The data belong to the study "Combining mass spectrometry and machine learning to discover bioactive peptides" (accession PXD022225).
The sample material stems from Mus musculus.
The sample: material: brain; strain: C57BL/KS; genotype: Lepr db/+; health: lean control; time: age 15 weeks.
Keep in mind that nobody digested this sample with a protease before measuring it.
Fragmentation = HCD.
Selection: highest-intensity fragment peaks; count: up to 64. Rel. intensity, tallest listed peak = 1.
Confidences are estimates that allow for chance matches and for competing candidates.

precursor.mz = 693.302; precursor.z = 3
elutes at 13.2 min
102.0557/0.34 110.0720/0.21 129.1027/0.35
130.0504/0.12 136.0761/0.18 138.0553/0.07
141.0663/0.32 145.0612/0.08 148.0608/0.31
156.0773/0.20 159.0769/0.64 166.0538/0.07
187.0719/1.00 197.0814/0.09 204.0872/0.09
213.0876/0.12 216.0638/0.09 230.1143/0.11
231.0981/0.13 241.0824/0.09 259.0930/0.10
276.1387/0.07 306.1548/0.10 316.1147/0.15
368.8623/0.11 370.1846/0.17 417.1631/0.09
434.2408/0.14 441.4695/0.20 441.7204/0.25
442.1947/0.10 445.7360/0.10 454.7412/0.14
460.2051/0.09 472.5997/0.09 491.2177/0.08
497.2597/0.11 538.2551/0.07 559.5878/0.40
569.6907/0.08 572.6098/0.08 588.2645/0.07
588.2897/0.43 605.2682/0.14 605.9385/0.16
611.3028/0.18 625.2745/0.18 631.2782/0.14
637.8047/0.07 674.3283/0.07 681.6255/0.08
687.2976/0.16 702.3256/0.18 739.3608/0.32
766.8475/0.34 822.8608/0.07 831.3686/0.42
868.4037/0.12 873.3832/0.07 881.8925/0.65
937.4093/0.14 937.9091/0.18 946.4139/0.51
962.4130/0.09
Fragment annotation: 102.06 [imm(E)], 110.07 [imm(H)], 136.08 [imm(Y)], 156.08 [y1], 159.08 [a2], 187.07 [b2], 213.09 [int. ET-H2O], 231.10 [int. ET], 241.08 [int. EE-H2O], 259.09 [int. EE], 306.15 [y5++], 316.11 [b3], 370.18 [y7++], 417.16 [b4], 497.26 [y4], 588.26 [y15+++], 611.30 [y5], 631.28 [y16+++], 637.80 [y11++], 687.30 [p-H2O+++], 702.33 [y12++], 739.36 [y7], 766.85 [y13++], 822.86 [y14-NH3++], 831.37 [y14++], 868.40 [y8], 873.38 [y15-NH3++], 881.89 [y15++], 937.41 [y16-H2O++], 937.91 [y16-NH3++], 946.41 [y16++]
Best hit: GEETEEERSYEGANGRQH [99%]
Elemental formula: C82H124N28O36
Backbone bonds with an ion: 11 of 17
Protein: Secretogranin-1 (Chgb, P16014)
Protein positions: 400-417
Residues the ladder does not order: G1-E2, R8-Y10, G12-A13, G15-Q17